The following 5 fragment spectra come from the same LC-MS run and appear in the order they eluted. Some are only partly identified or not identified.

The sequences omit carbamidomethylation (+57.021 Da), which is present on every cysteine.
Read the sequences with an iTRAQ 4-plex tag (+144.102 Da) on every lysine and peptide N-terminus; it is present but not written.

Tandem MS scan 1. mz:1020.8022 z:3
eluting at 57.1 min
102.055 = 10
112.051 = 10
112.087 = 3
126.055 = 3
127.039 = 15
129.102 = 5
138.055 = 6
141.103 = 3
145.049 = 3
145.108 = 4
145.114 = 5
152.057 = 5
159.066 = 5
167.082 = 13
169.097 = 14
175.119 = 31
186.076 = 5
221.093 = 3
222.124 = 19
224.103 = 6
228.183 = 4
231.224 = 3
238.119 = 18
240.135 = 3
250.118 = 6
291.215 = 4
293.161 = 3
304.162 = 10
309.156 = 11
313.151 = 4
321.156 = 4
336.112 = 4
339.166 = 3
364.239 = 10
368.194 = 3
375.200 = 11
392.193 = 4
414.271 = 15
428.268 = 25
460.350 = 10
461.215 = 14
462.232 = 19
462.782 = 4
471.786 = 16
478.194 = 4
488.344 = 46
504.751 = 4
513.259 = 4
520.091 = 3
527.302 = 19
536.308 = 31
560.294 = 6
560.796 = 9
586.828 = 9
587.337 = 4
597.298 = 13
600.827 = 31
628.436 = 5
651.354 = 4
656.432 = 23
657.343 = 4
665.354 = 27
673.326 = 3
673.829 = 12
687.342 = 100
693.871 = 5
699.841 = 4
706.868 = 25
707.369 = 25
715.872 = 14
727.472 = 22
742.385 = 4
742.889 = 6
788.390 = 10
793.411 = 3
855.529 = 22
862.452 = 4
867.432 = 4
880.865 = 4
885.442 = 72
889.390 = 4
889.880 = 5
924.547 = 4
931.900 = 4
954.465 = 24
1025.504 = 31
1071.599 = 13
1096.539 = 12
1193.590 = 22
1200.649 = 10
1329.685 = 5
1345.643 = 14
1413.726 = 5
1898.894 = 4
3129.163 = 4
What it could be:
- AKPAAQSEEET[Phospho]ATSPAAS[Phospho]PTPQSAER (weak, 50%)
- AKPAAQSEEETATS[Phospho]PAAS[Phospho]PTPQSAER (weak, 45%)
Positional isomers that this scan does not fully resolve.
Matched peaks (first sequence):
- 102.055: imm E
- 112.087: imm R-NH3
- 141.103: internal PA-CO
- 145.108: intact tag
- 169.097: internal PA
- 175.119: y1
- 240.135: internal PAA
- 304.162: y2
- 313.151: internal PQS
- 364.239: b5²⁺
- 368.194: internal PAAQ
- 375.200: y3
- 428.268: b6²⁺
- 460.350: a2
- 462.232: y4
- 462.782: b7-H2O²⁺
- 471.786: b7²⁺
- 488.344: b2
- 513.259: y10-H3PO4²⁺
- 527.302: b8-H2O²⁺
- 536.308: b8²⁺
- 597.298: y12-H3PO4²⁺
- 600.827: b9²⁺
- 628.436: a4
- 656.432: b4
- 665.354: b10²⁺
- 687.342: y6
- 706.868: b11-H3PO4²⁺
- 707.369: b11-H3PO4²⁺ 13C
- 727.472: b5
- 742.385: b12-H3PO4²⁺
- 742.889: b12-H3PO4²⁺ 13C
- 788.390: y7
- 855.529: b6
- 867.432: y8-H2O
- 885.442: y8
- 924.547: b7-H2O
- 954.465: y9-H3PO4
- 1025.504: y10-H3PO4
- 1071.599: b8
- 1096.539: y11-H3PO4
- 1193.590: y12-H3PO4
- 1200.649: b9
- 1329.685: b10

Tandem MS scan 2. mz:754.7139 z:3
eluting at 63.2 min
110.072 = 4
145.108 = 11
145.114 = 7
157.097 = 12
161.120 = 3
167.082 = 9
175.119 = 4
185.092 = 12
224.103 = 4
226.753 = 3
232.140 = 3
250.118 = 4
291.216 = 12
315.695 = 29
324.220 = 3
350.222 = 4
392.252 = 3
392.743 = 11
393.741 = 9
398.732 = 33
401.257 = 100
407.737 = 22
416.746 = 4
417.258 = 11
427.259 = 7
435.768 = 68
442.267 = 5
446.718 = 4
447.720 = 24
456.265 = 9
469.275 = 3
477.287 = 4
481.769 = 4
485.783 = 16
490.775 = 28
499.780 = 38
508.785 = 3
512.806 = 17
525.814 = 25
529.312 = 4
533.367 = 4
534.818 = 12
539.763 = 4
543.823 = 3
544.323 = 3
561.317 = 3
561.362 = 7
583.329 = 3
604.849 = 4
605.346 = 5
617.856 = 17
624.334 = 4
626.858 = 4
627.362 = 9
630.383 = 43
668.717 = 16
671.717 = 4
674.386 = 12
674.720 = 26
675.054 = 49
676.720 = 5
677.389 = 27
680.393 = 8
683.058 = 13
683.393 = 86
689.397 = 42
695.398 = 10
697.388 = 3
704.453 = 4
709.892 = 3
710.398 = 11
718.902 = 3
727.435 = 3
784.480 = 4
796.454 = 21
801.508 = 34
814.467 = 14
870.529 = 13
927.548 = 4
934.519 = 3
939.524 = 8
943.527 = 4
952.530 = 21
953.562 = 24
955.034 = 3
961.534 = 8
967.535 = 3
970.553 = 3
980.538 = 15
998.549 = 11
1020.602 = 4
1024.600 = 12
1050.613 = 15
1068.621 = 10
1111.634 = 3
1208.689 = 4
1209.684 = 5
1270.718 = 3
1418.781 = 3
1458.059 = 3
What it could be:
- SGKS[Phospho]PSPSPTS[Phospho]PGSLRK (very strong, 98%)
Matched peaks:
- 145.108: intact tag
- 232.140: b1
- 291.216: y1
- 315.695: b4-H3PO4²⁺
- 324.220: y4²⁺
- 392.252: y6-H2O²⁺
- 392.743: y6-NH3²⁺
- 401.257: y6²⁺
- 407.737: b6-H3PO4²⁺
- 435.768: y7-H3PO4²⁺
- 447.720: b6-H2O²⁺
- 456.265: b7-H3PO4²⁺
- 499.780: b8-H3PO4²⁺
- 533.367: a3
- 534.818: y9-H3PO4²⁺
- 539.763: b8-H2O²⁺
- 561.362: b3
- 626.858: y11-H3PO4²⁺
- 630.383: b4-H3PO4
- 704.453: y5
- 718.902: y13-H3PO4²⁺
- 727.435: b5-H3PO4
- 784.480: y6-NH3
- 801.508: y6
- 814.467: b6-H3PO4
- 870.529: y7-H3PO4
- 998.549: b8-H3PO4
- 1068.621: y9-H3PO4

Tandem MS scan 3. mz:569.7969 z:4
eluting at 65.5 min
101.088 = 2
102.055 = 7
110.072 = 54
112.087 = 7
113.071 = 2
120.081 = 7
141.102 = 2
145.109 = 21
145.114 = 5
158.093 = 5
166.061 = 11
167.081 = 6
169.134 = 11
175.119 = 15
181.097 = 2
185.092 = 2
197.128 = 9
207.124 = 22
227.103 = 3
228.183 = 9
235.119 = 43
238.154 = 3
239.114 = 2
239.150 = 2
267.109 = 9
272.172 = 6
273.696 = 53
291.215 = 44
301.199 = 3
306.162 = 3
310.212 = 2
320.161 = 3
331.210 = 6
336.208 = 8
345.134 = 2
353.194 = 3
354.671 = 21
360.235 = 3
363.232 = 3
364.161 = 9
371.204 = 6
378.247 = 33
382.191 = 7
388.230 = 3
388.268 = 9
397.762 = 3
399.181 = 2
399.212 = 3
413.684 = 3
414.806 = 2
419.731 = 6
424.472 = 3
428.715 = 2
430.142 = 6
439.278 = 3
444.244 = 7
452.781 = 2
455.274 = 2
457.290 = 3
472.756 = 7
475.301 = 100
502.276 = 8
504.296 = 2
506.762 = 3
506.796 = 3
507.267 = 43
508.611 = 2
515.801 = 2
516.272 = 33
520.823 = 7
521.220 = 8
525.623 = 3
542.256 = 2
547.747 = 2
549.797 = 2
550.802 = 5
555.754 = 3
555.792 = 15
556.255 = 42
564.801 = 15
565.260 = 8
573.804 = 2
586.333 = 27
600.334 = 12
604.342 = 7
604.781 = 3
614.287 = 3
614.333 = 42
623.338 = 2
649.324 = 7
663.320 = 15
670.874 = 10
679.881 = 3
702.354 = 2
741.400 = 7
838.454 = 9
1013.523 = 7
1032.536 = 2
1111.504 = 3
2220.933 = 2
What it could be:
- ANS[Phospho]KSEGSPVLPHEPSK (strong, 95%)
Matched peaks:
- 102.055: imm E
- 110.072: imm H
- 145.109: intact tag
- 167.081: internal SP-H2O
- 169.134: internal PV-CO
- 185.092: internal SP
- 197.128: internal PV
- 207.124: internal PH-CO
- 227.103: internal EP
- 235.119: internal PH
- 238.154: y3²⁺
- 239.114: internal HE-CO
- 267.109: internal HE
- 291.215: y1
- 310.212: internal PVL
- 336.208: b4-H3PO4²⁺
- 360.235: y2-H2O
- 364.161: internal PHE
- 371.204: y5²⁺
- 378.247: y2
- 399.212: b3-H3PO4
- 419.731: y6²⁺
- 428.715: b5²⁺
- 444.244: b6-H3PO4²⁺
- 457.290: y3-H2O
- 472.756: b7-H3PO4²⁺
- 475.301: y3
- 516.272: b8-H3PO4²⁺
- 556.255: b8-H2O²⁺
- 564.801: b9-H3PO4²⁺
- 565.260: b8²⁺
- 586.333: y4-H2O
- 604.342: y4
- 604.781: b9-H2O²⁺
- 614.333: b10-H3PO4²⁺
- 663.320: b10²⁺
- 670.874: b11-H3PO4²⁺
- 741.400: y5
- 838.454: y6
- 1111.504: b8-H2O

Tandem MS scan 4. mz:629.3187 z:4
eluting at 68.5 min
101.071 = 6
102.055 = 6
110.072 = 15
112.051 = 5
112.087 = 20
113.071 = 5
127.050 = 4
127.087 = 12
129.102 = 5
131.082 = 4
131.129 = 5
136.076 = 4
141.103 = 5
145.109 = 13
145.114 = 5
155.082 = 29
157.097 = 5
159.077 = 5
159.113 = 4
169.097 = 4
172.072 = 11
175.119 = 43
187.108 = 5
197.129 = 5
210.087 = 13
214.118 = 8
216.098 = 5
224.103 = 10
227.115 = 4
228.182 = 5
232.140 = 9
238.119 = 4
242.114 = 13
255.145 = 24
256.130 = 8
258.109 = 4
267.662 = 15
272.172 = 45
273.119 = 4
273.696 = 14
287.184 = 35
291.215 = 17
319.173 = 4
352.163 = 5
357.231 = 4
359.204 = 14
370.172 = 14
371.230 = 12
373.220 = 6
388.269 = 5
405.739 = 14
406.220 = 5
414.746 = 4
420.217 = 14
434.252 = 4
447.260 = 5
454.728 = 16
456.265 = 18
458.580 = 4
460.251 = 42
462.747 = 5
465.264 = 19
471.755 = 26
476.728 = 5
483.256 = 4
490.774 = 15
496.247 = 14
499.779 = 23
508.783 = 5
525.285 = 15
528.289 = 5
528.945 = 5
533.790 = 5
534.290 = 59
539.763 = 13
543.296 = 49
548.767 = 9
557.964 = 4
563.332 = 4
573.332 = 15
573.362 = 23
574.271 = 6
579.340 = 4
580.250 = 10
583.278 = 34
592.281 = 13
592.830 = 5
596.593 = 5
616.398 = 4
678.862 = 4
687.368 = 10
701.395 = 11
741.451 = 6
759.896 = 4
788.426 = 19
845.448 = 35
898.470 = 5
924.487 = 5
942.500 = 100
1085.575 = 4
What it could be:
- SKS[Phospho]PASTSSVNGTPGSQLSTPR (strong, 95%)
Matched peaks:
- 101.071: imm Q
- 112.087: imm R-NH3
- 127.087: internal PG-CO
- 131.082: internal AS-CO
- 141.103: internal PA-CO
- 145.109: intact tag
- 155.082: internal PG
- 159.077: internal AS
- 159.113: internal SV-CO
- 169.097: internal PA
- 172.072: internal NG
- 175.119: y1
- 187.108: internal SV
- 214.118: internal VN
- 216.098: internal SQ
- 224.103: internal PGS-H2O
- 232.140: b1
- 238.119: internal PAS-H2O
- 242.114: internal PGS
- 255.145: y2-NH3
- 256.130: internal PAS
- 272.172: y2
- 273.119: internal NGT
- 287.184: b3-H3PO4²⁺
- 370.172: internal NGTP
- 371.230: b5-H3PO4²⁺
- 373.220: y3
- 414.746: b6-H3PO4²⁺
- 420.217: b5²⁺
- 454.728: b6-H2O²⁺
- 460.251: y4
- 462.747: y9-H2O²⁺
- 465.264: b7-H3PO4²⁺
- 471.755: y9²⁺
- 483.256: internal PGSQL
- 508.783: b8-H3PO4²⁺
- 548.767: b8-H2O²⁺
- 573.332: y5
- 573.362: b3-H3PO4
- 592.281: b9-H2O²⁺
- 687.368: b12-H3PO4²⁺
- 701.395: y6
- 741.451: b5-H3PO4
- 788.426: y7
- 845.448: y8
- 924.487: y9-H2O
- 942.500: y9

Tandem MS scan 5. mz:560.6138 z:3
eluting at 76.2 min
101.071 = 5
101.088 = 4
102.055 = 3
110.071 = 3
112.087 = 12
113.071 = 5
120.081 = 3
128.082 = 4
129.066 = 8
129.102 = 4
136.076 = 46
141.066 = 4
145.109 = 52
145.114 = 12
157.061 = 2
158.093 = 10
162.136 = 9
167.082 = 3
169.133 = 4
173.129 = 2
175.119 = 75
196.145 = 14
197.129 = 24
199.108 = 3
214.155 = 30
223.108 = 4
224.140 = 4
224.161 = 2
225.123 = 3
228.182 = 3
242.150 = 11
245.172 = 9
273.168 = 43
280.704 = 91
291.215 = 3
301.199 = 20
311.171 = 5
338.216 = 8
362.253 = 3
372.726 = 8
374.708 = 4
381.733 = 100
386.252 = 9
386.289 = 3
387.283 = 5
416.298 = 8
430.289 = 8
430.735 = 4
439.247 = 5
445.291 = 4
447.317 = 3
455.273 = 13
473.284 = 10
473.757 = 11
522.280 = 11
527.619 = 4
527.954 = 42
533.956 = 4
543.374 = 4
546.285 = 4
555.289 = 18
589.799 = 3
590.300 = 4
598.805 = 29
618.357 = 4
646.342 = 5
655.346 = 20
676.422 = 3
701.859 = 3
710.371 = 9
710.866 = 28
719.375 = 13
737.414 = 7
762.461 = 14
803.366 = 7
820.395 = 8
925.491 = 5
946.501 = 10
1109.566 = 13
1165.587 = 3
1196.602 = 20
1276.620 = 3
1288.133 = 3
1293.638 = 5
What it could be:
- QLSYS[Phospho]DSDLKR (very strong, 99%)
Matched peaks:
- 101.071: imm Q
- 112.087: imm R-NH3
- 136.076: imm Y
- 145.109: intact tag
- 158.093: y1-NH3
- 175.119: y1
- 224.161: y2²⁺
- 245.172: a1
- 273.168: b1
- 280.704: y3²⁺
- 338.216: y4²⁺
- 372.726: y5-H2O²⁺
- 381.733: y5²⁺
- 386.252: b2
- 386.289: internal LK
- 430.289: y2-NH3
- 430.735: y6-NH3²⁺
- 439.247: y6²⁺
- 445.291: a3
- 447.317: y2
- 455.273: b3-H2O
- 473.284: b3
- 473.757: y7-H3PO4²⁺
- 527.954: precursor-H3PO4³⁺
- 543.374: y3-NH3
- 555.289: y8-H3PO4²⁺
- 598.805: y9-H3PO4²⁺
- 655.346: y10-H3PO4²⁺
- 762.461: y5
- 820.395: b6-H3PO4
- 946.501: y7-H3PO4
- 1109.566: y8-H3PO4
- 1196.602: y9-H3PO4

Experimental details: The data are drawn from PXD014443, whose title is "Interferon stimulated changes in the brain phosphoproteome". The sample is from Mus musculus. Sample details: material: primary astrocytes; extract: singly phosphorylated peptides; fraction: 2. Cleaved with trypsin. Instrument: Q Exactive.